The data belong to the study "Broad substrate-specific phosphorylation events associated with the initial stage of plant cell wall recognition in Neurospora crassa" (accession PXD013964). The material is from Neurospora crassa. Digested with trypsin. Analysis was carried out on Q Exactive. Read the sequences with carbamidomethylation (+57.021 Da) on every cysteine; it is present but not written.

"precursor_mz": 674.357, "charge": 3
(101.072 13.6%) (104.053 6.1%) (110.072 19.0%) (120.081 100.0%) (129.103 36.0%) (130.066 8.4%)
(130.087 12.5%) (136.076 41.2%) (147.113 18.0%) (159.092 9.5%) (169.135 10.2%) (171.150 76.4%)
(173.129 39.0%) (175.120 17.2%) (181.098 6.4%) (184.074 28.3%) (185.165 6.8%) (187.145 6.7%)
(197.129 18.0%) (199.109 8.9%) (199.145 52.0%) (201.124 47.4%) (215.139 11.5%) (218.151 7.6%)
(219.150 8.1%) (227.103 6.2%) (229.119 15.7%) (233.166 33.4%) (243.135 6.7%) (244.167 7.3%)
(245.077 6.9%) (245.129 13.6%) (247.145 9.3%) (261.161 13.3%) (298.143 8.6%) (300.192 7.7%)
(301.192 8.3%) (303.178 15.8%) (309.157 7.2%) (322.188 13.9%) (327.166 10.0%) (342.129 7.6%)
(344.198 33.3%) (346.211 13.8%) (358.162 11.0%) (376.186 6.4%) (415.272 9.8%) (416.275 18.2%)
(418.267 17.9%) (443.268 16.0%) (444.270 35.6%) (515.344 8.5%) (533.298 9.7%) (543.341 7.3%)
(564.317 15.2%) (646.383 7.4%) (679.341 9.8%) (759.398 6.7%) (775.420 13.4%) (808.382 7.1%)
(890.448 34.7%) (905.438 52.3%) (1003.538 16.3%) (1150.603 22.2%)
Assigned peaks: 175.120 y_1; 322.188 y_2; 564.317 y_4; 679.341 y_5; 808.382 y_6; 905.438 y_7; 201.124 b_2; 300.192 b_3; 1003.538 b_9; 173.129 a_2; 309.157 PTQ-H2O internal; 327.166 PTQ internal; 342.129 PED internal; 358.162 EDL internal; 101.072 immonium Q; 120.081 immonium F; 136.076 immonium Y
Proposed peptide: TVVLTPTQYLPEDLEFR [99%]
Modified residues: none
Elemental formula: C93H145N21O29
Matched intensity: 36%
Backbone bonds with an ion: 9 of 16
Protein's organism: Neurospora crassa
Precursor neutral mass: 2020.049 Da
Order not shown by the fragments: T1-V2, L4-Y9, L14-E15